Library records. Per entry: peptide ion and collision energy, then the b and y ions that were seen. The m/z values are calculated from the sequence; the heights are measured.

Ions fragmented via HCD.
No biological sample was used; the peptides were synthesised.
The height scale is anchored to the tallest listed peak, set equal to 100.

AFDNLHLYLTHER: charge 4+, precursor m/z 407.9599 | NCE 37
175.119 60 y1
219.113 7 b2
221.114 26 y3++
271.638 10 y4++
304.162 41 y2
328.180 3 y5++
356.858 7 y8+++
409.711 4 y6++
441.220 68 y3
534.783 16 y8++
542.268 83 y4
655.352 55 y5
818.416 100 y6
931.500 70 y7
1068.558 17 y8

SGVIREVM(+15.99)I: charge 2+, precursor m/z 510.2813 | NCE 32
132.102 23 y1
145.061 18 b2
244.129 39 b3
279.137 43 y2
321.682 10 b6++
357.213 75 b4
371.216 9 b7++
378.206 3 y3
444.734 6 b8++
513.314 18 b5
642.357 61 b6
663.349 41 y5
741.425 100 b7
776.433 76 y6
875.502 12 y7
888.461 48 b8
932.523 7 y8

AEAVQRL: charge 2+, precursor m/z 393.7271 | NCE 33
201.087 41 b2
258.169 2 y4++
272.124 7 b3
288.203 7 y2
416.262 31 y3
515.330 29 y4
586.367 100 y5
715.410 10 y6

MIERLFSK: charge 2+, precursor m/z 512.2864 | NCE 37
147.113 42 y1
234.145 48 y2
245.132 17 b2
265.641 5 b4++
322.183 2 b5++
374.174 3 b3
381.213 14 y3
390.224 2 y6++
446.766 17 y7++
494.297 6 y4
530.276 48 b4
643.360 27 b5
650.398 20 y5
779.441 100 y6
790.428 31 b6
877.460 16 b7
892.525 62 y7

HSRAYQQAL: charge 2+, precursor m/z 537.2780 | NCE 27
132.102 4 y1
203.139 7 y2
225.098 3 b2
331.198 3 y3
372.183 7 b6++
381.199 3 b3
436.212 74 b7++
452.236 1 b4
471.731 100 b8++
615.300 5 b5
743.358 13 b6
849.458 3 y7
871.417 7 b7
936.490 8 y8
942.454 3 b8

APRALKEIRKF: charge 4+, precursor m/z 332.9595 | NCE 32
163.103 3 b3++
166.086 18 y1
169.097 1 b2
255.163 5 b5++
274.173 2 y6+++
282.187 19 y4++
294.181 10 y2
325.198 46 b3
346.708 6 y5++
383.732 3 b7++
387.580 7 y9+++
388.584 1 b10+++
396.235 8 b4
410.756 11 y6++
419.931 100 y10+++
450.282 29 y3
467.298 2 y7++
502.816 2 y8++
509.319 13 b5
563.366 82 y4
580.867 3 y9++
637.414 3 b6
692.409 94 y5
820.504 11 y6

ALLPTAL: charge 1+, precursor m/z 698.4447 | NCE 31
132.102 2 y1
185.128 20 b2
203.139 6 y2
298.213 6 b3
304.187 7 y3
401.239 100 y4
514.324 13 y5
567.350 5 b6

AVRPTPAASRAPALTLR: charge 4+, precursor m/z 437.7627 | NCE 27
171.113 4 b2
175.119 5 y1
251.671 1 y4++
263.161 4 b5++
288.203 3 y2
311.687 5 b6++
327.214 9 b3
347.206 3 b7++
389.251 16 y3
392.560 1 b12+++
408.579 37 y12+++
424.267 2 b4
449.285 1 y8++
492.801 24 y9++
502.335 6 y4
525.314 52 b5
526.646 16 y15+++
528.320 100 y10++
539.809 6 b11++
559.669 7 y16+++
563.838 76 y11++
573.372 2 y5
612.365 37 y12++
623.854 21 b13++
670.425 2 y6
680.396 3 b14++
693.404 5 b7
741.462 2 y7